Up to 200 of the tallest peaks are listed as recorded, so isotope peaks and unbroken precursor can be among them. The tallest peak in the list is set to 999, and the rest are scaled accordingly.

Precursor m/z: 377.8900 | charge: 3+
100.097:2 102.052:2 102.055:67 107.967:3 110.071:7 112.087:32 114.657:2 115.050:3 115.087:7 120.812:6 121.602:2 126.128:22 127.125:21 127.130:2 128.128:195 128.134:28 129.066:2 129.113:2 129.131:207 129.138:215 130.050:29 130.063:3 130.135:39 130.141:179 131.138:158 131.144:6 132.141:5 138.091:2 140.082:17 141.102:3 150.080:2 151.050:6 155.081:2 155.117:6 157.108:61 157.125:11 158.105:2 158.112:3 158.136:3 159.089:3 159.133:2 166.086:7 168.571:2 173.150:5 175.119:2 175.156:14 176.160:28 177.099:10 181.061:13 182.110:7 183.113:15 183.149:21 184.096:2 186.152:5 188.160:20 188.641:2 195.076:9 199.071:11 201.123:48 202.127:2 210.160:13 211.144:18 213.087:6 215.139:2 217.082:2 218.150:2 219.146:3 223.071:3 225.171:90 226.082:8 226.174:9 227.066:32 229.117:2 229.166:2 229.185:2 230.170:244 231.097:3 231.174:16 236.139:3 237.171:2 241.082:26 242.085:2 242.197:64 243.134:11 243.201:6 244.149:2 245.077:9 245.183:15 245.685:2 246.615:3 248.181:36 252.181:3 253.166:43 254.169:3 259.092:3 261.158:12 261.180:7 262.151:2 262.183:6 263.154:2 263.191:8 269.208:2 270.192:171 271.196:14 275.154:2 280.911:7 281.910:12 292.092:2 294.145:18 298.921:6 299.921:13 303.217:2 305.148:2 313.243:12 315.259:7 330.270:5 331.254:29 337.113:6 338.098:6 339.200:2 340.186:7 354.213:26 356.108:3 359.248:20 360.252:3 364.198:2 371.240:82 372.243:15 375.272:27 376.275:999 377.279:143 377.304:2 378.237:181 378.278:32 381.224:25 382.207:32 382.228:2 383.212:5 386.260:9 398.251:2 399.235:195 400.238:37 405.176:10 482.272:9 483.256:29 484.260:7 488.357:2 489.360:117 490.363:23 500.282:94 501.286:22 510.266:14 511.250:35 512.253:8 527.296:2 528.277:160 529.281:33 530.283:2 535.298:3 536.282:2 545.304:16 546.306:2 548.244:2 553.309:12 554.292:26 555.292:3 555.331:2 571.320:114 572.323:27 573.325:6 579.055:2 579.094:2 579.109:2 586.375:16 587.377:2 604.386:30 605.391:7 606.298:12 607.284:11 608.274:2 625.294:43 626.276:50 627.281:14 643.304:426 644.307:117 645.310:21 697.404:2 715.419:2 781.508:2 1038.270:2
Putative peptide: RLEEDLK(tmt), probability 0.98
Monoisotopic mass: 1130.6498 Da
Precursor mass error: -1.5 ppm
Backbone bonds with an ion: 5 of 6
From protein: Phosphatidylinositol 3-kinase regulatory subunit alpha (Pik3r1, P26450)
Species: Mus musculus
Precursor neutral mass: 1130.648 Da
Order taken from the database: R1-L2
Assignments:
| m/z | ion |
|---|---|
| 102.055 | imm E |
| 112.087 | imm R-NH3 |
| 126.128 | reporter |
| 127.125 | reporter |
| 127.130 | reporter |
| 128.128 | reporter |
| 128.134 | reporter |
| 129.113 | imm R |
| 129.131 | reporter |
| 129.138 | reporter |
| 130.135 | reporter |
| 130.141 | reporter |
| 131.138 | reporter |
| 131.144 | reporter |
| 132.141 | reporter iso1 |
| 188.641 | y1++ |
| 201.123 | int DL-CO |
| 202.127 | int DL-CO iso1 |
| 215.139 | int LE-CO |
| 217.082 | int ED-CO |
| 227.066 | int ED-H2O |
| 229.117 | int DL |
| 230.170 | whole tag |
| 231.097 | int EE-CO |
| 231.174 | whole tag iso1 |
| 241.082 | int EE-H2O |
| 242.085 | int EE-H2O iso1 |
| 242.197 | a2 |
| 243.134 | int LE |
| 243.201 | a2 iso1 |
| 245.077 | int ED |
| 245.183 | y2++ |
| 245.685 | y2++ iso1 |
| 252.181 | b2-H2O |
| 253.166 | b2-NH3 |
| 254.169 | b2-NH3 iso1 |
| 259.092 | int EE |
| 270.192 | b2 |
| 271.196 | b2 iso1 |
| 359.248 | y1-NH3 |
| 360.252 | y1-NH3 iso1 |
| 371.240 | a3 |
| 372.243 | a3 iso1 |
| 376.275 | y1 |
| 377.279 | y1 iso1 |
| 378.278 | y1 iso2 |
| 381.224 | b3-H2O |
| 382.207 | b3-NH3 |
| 382.228 | b3-H2O iso1 |
| 383.212 | b3-NH3 iso1 |
| 399.235 | b3 |
| 400.238 | b3 iso1 |
| 489.360 | y2 |
| 490.363 | y2 iso1 |
| 500.282 | a4 |
| 501.286 | a4 iso1 |
| 510.266 | b4-H2O |
| 511.250 | b4-NH3 |
| 512.253 | b4-NH3 iso1 |
| 528.277 | b4 |
| 529.281 | b4 iso1 |
| 530.283 | b4 iso2 |
| 586.375 | y3-H2O |
| 587.377 | y3-H2O iso1 |
| 604.386 | y3 |
| 605.391 | y3 iso1 |
| 625.294 | b5-H2O |
| 626.276 | b5-NH3 |
| 627.281 | b5-NH3 iso1 |
| 643.304 | b5 |
| 644.307 | b5 iso1 |
| 645.310 | b5 iso2 |
| 715.419 | y4-H2O |

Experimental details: Species of origin: Mus musculus. The sample: material: CD4+ T cell blasts; extract: streptavidin affinity purification; mixed: p110δ-AviTag vs control pull-down, unstimulated vs TCR-stimulated. For digestion, trypsin was used. These are HCD spectra acquired on Q Exactive Plus.